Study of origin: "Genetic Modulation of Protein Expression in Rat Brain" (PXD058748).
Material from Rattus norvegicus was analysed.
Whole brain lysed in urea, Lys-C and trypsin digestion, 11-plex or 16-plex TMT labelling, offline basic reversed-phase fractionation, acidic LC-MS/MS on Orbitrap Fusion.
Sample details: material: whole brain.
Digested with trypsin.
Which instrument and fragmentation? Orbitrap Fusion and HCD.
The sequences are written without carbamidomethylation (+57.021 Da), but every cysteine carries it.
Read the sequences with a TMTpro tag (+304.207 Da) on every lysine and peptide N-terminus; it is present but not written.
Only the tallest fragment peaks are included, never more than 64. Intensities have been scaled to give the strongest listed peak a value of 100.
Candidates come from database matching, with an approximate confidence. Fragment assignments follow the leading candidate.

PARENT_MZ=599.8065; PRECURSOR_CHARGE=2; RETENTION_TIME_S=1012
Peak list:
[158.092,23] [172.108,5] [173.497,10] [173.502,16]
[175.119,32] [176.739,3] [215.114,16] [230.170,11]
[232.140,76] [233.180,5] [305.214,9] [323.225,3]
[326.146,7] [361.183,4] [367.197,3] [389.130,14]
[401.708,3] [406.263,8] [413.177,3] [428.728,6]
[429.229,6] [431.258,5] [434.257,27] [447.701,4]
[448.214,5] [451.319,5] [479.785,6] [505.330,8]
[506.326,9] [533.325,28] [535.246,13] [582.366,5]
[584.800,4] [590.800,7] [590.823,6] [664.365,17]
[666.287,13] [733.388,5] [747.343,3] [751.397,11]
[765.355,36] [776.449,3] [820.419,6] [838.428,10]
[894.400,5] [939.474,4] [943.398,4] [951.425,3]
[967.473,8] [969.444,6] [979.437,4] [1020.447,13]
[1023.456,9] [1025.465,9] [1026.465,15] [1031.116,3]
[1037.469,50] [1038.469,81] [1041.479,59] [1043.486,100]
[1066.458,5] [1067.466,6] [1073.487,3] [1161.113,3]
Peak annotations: y1-NH3 158.092 | y1 175.119 | y2-NH3 215.114 | y2 232.140 | whole tag 305.214 | y3 361.183 | a1 406.263 | b1 434.257 | y4 448.214 | a2 505.330 | b2 533.325 | y5 535.246 | p-H2O++ 590.800 | b3 664.365 | y6 666.287 | b4-H2O 733.388 | y7-H2O 747.343 | b4 751.397 | y7 765.355 | b5-H2O 820.419 | b5 838.428 | a6 939.474 | b6 967.473
Match: EVMSSEGR
Match probability: 99%
Modifications: only the fixed ones
Monoisotopic mass: 1197.5984 Da
Precursor error: +0.0 ppm
From protein: Ras-related protein Rap-2 (Rap2c, A6JMT3)
Position in protein: 125-132
Precursor neutral mass: 1197.598 Da